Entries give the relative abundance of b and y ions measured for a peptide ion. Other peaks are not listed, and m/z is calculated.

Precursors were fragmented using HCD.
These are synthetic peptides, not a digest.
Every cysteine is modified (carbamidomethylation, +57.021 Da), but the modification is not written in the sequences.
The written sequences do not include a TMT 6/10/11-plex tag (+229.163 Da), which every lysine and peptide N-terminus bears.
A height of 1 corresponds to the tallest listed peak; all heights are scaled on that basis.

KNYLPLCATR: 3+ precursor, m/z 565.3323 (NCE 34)
[175.1190, 0.24] y1,
[276.1666, 0.02] y2,
[294.2177, 0.10] b1 2+,
[347.2037, 0.04] y3,
[351.2392, 0.13] b2 2+,
[359.1892, 0.11] y6 2+,
[432.7708, 0.72] b3 2+,
[489.3128, 1.00] b4 2+,
[507.2344, 0.08] y4,
[537.8392, 0.06] b5 2+,
[587.4281, 0.02] b1,
[594.3813, 0.23] b6 2+,
[620.3185, 0.07] y5,
[674.3966, 0.15] b7 2+,
[709.9152, 0.12] b8 2+,
[717.3712, 0.74] y6,
[760.4390, 0.12] b9 2+,
[830.4553, 0.11] y7,
[864.5344, 0.03] b3,
[977.6184, 0.07] b4,
[993.5186, 0.03] y8,
[1107.5615, 0.04] y9

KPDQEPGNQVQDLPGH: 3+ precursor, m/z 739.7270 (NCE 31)
[156.0768, 0.48] y1,
[213.0982, 0.10] y2,
[310.1510, 0.98] y3,
[400.2575, 0.30] b3 2+,
[423.2350, 0.12] y4,
[464.2868, 0.05] b4 2+,
[528.8081, 0.22] b5 2+,
[538.2620, 0.06] y5,
[581.2860, 0.05] y11 2+,
[587.4281, 0.12] b1,
[662.8667, 0.11] b8 2+,
[726.8960, 0.36] b9 2+,
[776.4302, 0.27] b10 2+,
[799.5078, 0.08] b3,
[840.4595, 0.18] b11 2+,
[897.9730, 1.00] b12 2+,
[954.5150, 0.57] b13 2+,
[1031.5521, 0.22] b15 2+,
[1056.6090, 0.14] b5,
[1161.5647, 0.06] y11

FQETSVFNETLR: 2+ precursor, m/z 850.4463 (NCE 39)
[175.1190, 1.00] y1,
[288.2030, 0.17] y2,
[377.2386, 0.74] b1,
[389.2507, 0.47] y3,
[390.2060, 0.01] y6 2+,
[483.2562, 0.01] y8 2+,
[505.2972, 0.42] b2,
[518.2933, 0.11] y4,
[632.3362, 0.10] y5,
[634.3398, 0.35] b3,
[735.3875, 0.24] b4,
[779.4046, 0.14] y6,
[822.4195, 0.49] b5,
[878.4730, 0.08] y7,
[921.4879, 0.41] b6,
[965.5051, 0.14] y8,
[1066.5527, 0.27] y9,
[1068.5563, 0.17] b7,
[1182.5992, 0.10] b8,
[1195.5953, 0.17] y10,
[1311.6418, 0.07] b9,
[1323.6539, 0.20] y11,
[1412.6896, 0.03] b10,
[1525.7736, 0.10] b11

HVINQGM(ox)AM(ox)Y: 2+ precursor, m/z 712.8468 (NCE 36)
[182.0812, 0.03] y1,
[329.1166, 0.16] y2,
[367.2291, 0.39] b1,
[400.1537, 0.05] y3,
[411.2452, 0.19] b5 2+,
[439.7559, 1.00] b6 2+,
[466.2975, 0.54] b2,
[513.2736, 0.42] b7 2+,
[547.1891, 0.01] y4,
[548.7922, 0.06] b8 2+,
[579.3816, 0.49] b3,
[693.4245, 0.36] b4,
[821.4831, 0.24] b5,
[878.5046, 0.32] b6,
[1025.5399, 0.09] b7,
[1096.5770, 0.04] b8